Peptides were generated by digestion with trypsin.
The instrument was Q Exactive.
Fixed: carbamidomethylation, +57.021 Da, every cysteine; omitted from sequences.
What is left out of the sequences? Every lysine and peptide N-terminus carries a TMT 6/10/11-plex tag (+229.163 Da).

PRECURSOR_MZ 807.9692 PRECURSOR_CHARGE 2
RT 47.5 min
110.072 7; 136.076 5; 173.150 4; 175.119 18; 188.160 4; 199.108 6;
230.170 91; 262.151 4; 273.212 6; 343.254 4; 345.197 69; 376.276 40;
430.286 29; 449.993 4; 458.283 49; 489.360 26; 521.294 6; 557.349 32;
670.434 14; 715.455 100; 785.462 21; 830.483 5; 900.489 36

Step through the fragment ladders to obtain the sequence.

The uncharged mass of the precursor at m/z 807.9692 (2+) is 1613.924 Da.

y ladder as read from the C-terminus, with water plus a proton (19.018) as the base:
y1 376.276: +357.258 = K(+229.16)
y2 489.360: +113.084 = L/I
y4 715.455: +226.095 = a gap that may be E + P (this step gives no order)
y5 830.483: +115.028 = D
Delta (MH+ - last y): 784.45 = an unassigned stretch

b-ion ladder, read starting at the N-terminus, from a single proton (1.007):
b1 345.197: +344.190 = D with the terminal +229.16
b2 458.283: +113.086 = L/I
b3 557.349: +99.066 = V
b4 670.434: +113.085 = L/I
b5 785.462: +115.028 = D
b6 900.489: +115.027 = D

Sequence with mass gaps: DLVLDD[226.095]LK. Mass does not tell L from I, so L stands for either.

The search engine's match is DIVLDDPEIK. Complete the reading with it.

PE weighs 226.095, for the gap of 226.095.
The peptide's calculated mass is 1613.928 Da.

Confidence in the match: 0.99
Assignments:
m/z 376.276: y(1)
m/z 489.360: y(2)
m/z 715.455: y(4)
m/z 830.483: y(5)
m/z 345.197: b(1)
m/z 458.283: b(2)
m/z 557.349: b(3)
m/z 670.434: b(4)
m/z 785.462: b(5)
m/z 900.489: b(6)
m/z 430.286: a(2)
m/z 230.170: intact tag